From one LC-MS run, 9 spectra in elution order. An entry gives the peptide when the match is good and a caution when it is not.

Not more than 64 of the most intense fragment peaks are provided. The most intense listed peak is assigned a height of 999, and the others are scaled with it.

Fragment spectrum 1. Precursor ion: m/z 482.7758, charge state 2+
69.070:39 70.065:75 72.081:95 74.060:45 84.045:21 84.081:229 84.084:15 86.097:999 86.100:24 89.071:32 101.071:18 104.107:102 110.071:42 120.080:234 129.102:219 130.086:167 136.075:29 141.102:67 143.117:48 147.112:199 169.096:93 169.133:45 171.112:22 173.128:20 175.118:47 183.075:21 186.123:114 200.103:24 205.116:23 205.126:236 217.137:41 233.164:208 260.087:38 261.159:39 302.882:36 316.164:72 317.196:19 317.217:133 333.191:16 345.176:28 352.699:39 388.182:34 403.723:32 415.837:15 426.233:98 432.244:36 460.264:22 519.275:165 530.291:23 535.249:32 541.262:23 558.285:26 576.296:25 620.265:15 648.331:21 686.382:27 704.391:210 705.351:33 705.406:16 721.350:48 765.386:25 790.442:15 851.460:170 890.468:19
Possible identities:
1. IFK[+57.0215]SDGLK: 0.70
Peaks accounted for: 86.097: imm. L/I; 120.080: imm. F; 84.081: imm. K-NH3; 129.102: y(1)-H2O+; 704.391: y(6)+; 233.164: a(2)+; 147.112: y(1)+; 851.460: y(7)+; 130.086: y(1)-NH3+; 519.275: y(5)+; 317.217: y(3)+; 426.233: y(7)++; 143.117: int. GL-CO; 352.699: y(6)++; 261.159: b(2)+; 260.087: int. SDG; 432.244: y(4)+; 388.182: int. K[+57.0215]SD; 705.351: b(6)+; 535.249: int. FK[+57.0215]SD; 686.382: y(6)-H2O+; 171.112: int. GL; 648.331: b(5)+; 333.191: int. FK[+57.0215]

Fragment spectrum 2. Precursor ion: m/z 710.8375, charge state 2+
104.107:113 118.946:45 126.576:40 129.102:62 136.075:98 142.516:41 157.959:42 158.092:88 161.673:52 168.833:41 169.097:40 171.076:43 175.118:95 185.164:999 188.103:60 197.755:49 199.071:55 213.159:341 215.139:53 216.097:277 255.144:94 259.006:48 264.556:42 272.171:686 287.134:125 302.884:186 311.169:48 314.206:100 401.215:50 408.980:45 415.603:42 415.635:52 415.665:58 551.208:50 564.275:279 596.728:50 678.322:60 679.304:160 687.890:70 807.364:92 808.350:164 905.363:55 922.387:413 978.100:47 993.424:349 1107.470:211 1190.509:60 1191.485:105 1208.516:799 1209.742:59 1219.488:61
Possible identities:
1. VITNANEN[+0.9840]YEPR: 0.95
Chemical formula: C60H93N17O23
Peaks accounted for: 185.164: a(2)+; 1208.516: y(10)+; 272.171: y(2)+; 922.387: y(7)+; 993.424: y(8)+; 213.159: b(2)+; 564.275: y(4)+; 216.097: int. TN; 1107.470: y(9)+; 808.350: y(6)+; 679.304: y(5)+; 287.134: int. TNA; 1191.485: y(10)-NH3+; 314.206: b(3)+; 136.075: imm. Y; 175.118: y(1)+; 255.144: y(2)-NH3+; 158.092: y(1)-NH3+; 188.103: int. TN-CO; 1190.509: y(10)-H2O+; 905.363: y(7)-NH3+; 215.139: int. IT; 401.215: y(3)+

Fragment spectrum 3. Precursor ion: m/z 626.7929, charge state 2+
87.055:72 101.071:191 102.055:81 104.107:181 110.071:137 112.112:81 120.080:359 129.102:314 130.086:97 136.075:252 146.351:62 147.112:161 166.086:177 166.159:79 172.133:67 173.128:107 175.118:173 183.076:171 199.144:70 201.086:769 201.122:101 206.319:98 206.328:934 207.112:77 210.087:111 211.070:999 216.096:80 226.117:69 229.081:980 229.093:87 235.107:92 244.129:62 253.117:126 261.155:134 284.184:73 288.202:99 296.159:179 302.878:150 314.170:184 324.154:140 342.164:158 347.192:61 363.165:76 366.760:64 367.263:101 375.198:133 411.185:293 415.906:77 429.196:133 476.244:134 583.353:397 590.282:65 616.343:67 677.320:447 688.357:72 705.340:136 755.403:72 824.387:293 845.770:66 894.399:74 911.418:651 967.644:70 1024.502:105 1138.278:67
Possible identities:
1. [+26.0157]-DSLSFSNTNNK: 0.90
Source protein: Complement C1q subcomponent subunit A (C1qa, P98086)
Peaks accounted for: 211.070: b(2)-H2O+; 229.081: b(2)+; 201.086: a(2)+; 911.418: y(8)+; 677.320: y(6)+; 120.080: imm. F; 129.102: y(1)-H2O+; 411.185: b(4)-H2O+; 824.387: y(7)+; 314.170: a(3)+; 147.112: y(1)+; 342.164: b(3)+; 324.154: b(3)-H2O+; 261.155: y(2)+; 476.244: y(4)+; 375.198: y(3)+; 429.196: b(4)+; 173.128: int. SL-CO; 1024.502: y(9)+; 201.122: int. SL; 130.086: y(1)-NH3+; 235.107: int. SF; 229.093: int. NN; 216.096: int. NT; 207.112: int. SF-CO; 894.399: y(8)-NH3+; 87.055: imm. N; 590.282: y(5)+; 244.129: y(2)-NH3+

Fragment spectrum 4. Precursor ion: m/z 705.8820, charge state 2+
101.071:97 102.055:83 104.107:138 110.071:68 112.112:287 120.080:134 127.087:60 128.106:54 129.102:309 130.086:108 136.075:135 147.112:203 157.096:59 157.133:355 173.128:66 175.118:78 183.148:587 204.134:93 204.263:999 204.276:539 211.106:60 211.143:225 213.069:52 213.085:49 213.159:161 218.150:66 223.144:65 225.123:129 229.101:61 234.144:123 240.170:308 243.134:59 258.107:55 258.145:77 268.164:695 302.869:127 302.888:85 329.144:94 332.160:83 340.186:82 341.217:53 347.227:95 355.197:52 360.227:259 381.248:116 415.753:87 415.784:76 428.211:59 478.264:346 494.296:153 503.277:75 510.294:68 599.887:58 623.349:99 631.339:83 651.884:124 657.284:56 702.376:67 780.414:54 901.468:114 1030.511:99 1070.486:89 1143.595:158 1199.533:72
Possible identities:
1. [+26.0157]-LQLEAQAQEVQK: 0.85
Source protein: Small ribosomal subunit protein mS26 (Mrps26, Q80ZS3)
Peaks accounted for: 268.164: b(2)+; 129.102: y(1)-H2O+; 240.170: a(2)+; 112.112: a(1)+; 147.112: y(1)+; 1143.595: y(10)+; 381.248: b(3)+; 901.468: y(8)+; 130.086: y(1)-NH3+; 1030.511: y(9)+; 101.071: imm. Q; 329.144: int. EAQ; 631.339: y(5)+; 102.055: imm. E; 258.145: y(2)-NH3+; 503.277: y(4)+; 510.294: b(4)+; 702.376: y(6)+; 428.211: int. AQEV; 780.414: b(7)+

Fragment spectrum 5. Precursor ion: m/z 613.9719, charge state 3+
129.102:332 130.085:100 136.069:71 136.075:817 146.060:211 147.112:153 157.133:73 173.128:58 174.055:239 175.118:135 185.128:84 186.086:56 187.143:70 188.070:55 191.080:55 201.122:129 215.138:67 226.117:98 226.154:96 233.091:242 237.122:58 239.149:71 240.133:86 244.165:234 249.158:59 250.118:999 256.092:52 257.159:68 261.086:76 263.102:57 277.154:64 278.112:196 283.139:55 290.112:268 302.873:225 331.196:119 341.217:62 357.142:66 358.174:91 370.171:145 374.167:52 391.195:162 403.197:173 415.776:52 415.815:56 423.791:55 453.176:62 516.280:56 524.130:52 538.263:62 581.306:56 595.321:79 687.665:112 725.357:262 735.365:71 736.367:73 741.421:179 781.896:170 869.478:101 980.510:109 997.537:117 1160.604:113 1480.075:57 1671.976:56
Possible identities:
1. NYLAW[+31.9898]YQQKPGQSPK: 0.90
Chemical formula: C84H122N22O25
Peaks accounted for: 250.118: a(2)+; 136.075: imm. Y; 129.102: y(1)-H2O+; 290.112: int. AW[+31.9898]; 725.357: y(12)++; 244.165: y(2)+; 278.112: b(2)+; 741.421: y(7)+; 403.197: int. LAW[+31.9898]; 781.896: y(13)++; 391.195: b(3)+; 147.112: y(1)+; 370.171: int. PGQS; 331.196: y(3)+; 997.537: y(9)+; 1160.604: y(10)+; 980.510: y(9)-NH3+; 869.478: y(8)+; 130.085: y(1)-NH3+; 226.154: y(2)-H2O+; 185.128: int. LA; 595.321: y(6)-H2O+; 261.086: b(2)-NH3+; 157.133: int. LA-CO; 257.159: int. QK; 277.154: int. YL; 453.176: int. AW[+31.9898]Y; 249.158: int. YL-CO; 516.280: y(5)+; 186.086: int. GQ; 283.139: int. PGQ; 374.167: b(3)-NH3+

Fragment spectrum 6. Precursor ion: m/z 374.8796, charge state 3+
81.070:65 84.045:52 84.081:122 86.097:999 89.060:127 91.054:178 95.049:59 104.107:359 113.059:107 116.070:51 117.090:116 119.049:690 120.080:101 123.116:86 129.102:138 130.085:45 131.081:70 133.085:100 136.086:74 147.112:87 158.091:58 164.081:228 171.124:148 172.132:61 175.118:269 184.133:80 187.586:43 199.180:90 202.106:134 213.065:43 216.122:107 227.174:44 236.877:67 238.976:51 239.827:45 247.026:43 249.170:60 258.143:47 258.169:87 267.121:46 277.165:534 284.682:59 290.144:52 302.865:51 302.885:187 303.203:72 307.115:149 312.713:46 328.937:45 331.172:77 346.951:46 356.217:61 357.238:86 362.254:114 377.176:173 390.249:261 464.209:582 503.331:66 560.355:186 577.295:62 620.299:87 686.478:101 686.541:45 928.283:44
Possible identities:
1. [+26.0157]-HLIIGVSSDR: 0.80
Peaks accounted for: 86.097: imm. L/I; 464.209: y(4)+; 277.165: b(2)+; 175.118: y(1)+; 390.249: b(3)+; 164.081: b(1)+; 560.355: b(5)+; 377.176: y(3)+; 362.254: a(3)+; 199.180: int. LI-CO; 620.299: y(6)+; 136.086: a(1)+; 503.331: b(4)+; 249.170: a(2)+; 158.091: y(1)-NH3+; 290.144: y(2)+; 227.174: int. LI

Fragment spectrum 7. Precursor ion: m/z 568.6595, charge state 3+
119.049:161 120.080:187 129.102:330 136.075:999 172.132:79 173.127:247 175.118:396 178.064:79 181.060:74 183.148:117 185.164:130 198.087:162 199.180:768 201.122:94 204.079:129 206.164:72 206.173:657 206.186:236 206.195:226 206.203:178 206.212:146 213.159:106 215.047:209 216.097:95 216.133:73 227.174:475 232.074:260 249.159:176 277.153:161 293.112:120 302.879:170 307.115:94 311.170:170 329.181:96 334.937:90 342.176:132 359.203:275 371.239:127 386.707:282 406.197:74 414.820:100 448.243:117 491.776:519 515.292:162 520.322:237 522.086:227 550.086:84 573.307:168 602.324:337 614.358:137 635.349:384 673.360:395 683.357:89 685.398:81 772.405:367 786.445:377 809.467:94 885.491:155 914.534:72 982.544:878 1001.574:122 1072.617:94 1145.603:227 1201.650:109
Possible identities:
1. LLIYK[+27.9949]ASTLASGVPSR: 0.70
2. LLIYKAS[+27.9949]TLASGVPSR: 0.15
Same sequence; the site is what is uncertain.
Peaks accounted for for the leading candidate: 136.075: imm. Y; 199.180: a(2)+; 227.174: b(2)+; 175.118: y(1)+; 673.360: y(7)+; 786.445: y(8)+; 602.324: y(6)+; 359.203: y(3)+; 198.087: int. ASG-H2O; 515.292: y(5)+; 342.176: y(3)-NH3+; 1201.650: y(12)+; 329.181: int. LASG; 216.097: int. ASG

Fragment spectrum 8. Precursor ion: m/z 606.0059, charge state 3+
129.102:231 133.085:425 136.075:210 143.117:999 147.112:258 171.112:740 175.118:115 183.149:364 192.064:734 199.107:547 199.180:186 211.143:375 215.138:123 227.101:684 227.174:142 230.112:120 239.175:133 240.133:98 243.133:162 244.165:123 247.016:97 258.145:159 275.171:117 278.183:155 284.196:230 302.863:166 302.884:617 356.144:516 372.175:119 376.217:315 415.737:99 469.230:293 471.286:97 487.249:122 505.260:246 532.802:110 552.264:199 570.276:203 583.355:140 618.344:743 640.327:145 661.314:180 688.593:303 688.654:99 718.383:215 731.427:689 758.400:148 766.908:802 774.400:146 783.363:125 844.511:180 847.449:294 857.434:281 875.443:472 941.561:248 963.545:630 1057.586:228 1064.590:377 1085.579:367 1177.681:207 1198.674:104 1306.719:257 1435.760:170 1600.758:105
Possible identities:
1. GLLPEELTPLILETQK + a sodium ion in place of a proton (+21.982 Da) (site open): 0.90
Source protein: Electron transfer flavoprotein subunit alpha, mitochondrial (Etfa, Q99LC5)
Peaks accounted for: 143.117: a(2)+; 766.908: y(13)++; 618.344: y(5)+; 171.112: b(2)+; 731.427: y(6)+; 227.101: int. PE; 199.107: int. TP; 875.443: b(8)+; 211.143: int. LP; 1085.579: b(10)+; 183.149: int. LP-CO; 376.217: y(3)+; 847.449: a(8)+; 857.434: b(8)-H2O+; 147.112: y(1)+; 1306.719: y(11)+; 941.561: y(8)+; 505.260: y(4)+; 129.102: y(1)-H2O+; 284.196: b(3)+; 1057.586: a(10)+; 718.383: y(12)++; 199.180: int. LL-CO; 844.511: y(7)+; 661.314: b(6)+; 1435.760: y(12)+; 243.133: int. LE; 258.145: y(2)-NH3+; 758.400: y(13)-NH3++; 774.400: b(7)+; 227.174: int. LL; 215.138: int. LT; 487.249: y(4)-H2O+; 230.112: int. TQ; 275.171: y(2)+; 1198.674: b(11)+; 471.286: y(8)++

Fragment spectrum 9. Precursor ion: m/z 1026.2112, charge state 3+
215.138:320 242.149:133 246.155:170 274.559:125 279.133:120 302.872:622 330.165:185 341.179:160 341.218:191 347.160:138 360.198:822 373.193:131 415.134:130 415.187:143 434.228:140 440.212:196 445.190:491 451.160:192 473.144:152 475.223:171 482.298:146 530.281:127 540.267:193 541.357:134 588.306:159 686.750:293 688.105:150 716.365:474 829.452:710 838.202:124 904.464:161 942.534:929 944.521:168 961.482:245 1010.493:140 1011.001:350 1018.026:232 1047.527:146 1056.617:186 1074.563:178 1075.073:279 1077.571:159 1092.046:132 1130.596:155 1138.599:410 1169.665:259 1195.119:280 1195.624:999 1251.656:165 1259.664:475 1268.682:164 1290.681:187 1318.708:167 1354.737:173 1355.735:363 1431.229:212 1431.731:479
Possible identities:
1. TIEDLKSKIIIATQEN[+0.9840]AQFTLQIDNAR with an M+2 precursor: 0.55
2. TIEDLKSKIIIATQ[+0.9840]ENAQFTLQIDNAR with an M+2 precursor: 0.15
3. TIEDLKSKIIIATQENAQ[+0.9840]FTLQIDNAR with an M+2 precursor: 0.15
4. TIEDLKSKIIIATQENAQFTLQIDNAR with an M+3 precursor: 0.05
A deamidated peptide is hard to tell from a heavier isotope of the unmodified one.
Peaks accounted for for the leading candidate: 360.198: y(3)+; 829.452: y(7)+; 716.365: y(6)+; 215.138: b(2)+; 475.223: y(4)+; 246.155: y(2)+; 1077.571: y(9)+; 588.306: y(5)+; 530.281: y(9)-H2O++

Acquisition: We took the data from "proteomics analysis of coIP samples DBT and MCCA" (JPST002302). Sample from Mus musculus. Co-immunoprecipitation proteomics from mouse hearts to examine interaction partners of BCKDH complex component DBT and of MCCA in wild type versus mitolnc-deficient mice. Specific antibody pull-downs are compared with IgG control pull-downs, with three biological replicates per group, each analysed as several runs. The sample: treatment: anti-DBT antibody pull-down. Proteins were cut into peptides with trypsin. Instrument used: Q Exactive. Fragmentation used: HCD.